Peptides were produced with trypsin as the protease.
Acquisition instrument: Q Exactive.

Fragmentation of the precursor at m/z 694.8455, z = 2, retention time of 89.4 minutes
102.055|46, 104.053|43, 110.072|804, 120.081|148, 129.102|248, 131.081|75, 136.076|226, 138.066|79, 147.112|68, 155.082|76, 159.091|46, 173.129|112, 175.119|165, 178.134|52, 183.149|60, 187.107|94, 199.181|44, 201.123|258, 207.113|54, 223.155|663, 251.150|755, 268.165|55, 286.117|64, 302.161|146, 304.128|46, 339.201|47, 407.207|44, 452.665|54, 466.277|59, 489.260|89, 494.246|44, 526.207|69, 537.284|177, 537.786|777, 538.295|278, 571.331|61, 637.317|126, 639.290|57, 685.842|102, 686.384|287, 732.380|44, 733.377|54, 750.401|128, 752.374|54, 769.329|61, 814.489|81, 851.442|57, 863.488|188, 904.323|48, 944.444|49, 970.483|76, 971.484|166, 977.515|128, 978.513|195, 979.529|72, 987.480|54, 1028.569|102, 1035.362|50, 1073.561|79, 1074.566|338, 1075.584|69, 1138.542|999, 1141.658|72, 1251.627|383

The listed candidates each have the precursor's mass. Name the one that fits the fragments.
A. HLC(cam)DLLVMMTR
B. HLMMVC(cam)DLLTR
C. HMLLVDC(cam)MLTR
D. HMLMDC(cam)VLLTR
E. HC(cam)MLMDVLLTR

Best fit: A
Match counts for b and y ions: 13 for A, 4 for B, 2 for C, 2 for D and 2 for E.

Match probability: 0.99
Peak identities:
104.053  immonium M
110.072  immonium H
175.119  y1
223.155  a2
251.150  b2
407.207  y3
526.207  b4
637.317  y5
639.290  b5
685.842  precursor-H2O^2+
733.377  y6-NH3
750.401  y6
752.374  b6
851.442  b7
863.488  y7
978.513  y8
1138.542  y9
1251.627  y10